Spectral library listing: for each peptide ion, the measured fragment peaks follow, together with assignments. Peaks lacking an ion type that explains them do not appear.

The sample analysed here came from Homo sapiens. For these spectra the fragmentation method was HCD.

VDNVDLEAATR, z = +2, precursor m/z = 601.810
```
1103.538 21 = y10+
1086.509 8 = y10-NH3+
988.505 34 = y9+
874.458 19 = y8+
775.393 100 = y7+
660.366 33 = y6+
547.282 28 = y5+
418.241 22 = y4+
347.203 6 = y3+
329.145 34 = b3+
243.133 4 = int(LE)
230.077 9 = int(DN)
215.139 6 = int(LE-CO)
215.102 18 = b2+
187.108 9 = a2+
175.119 12 = y1+
```
Posterior probability: 0.90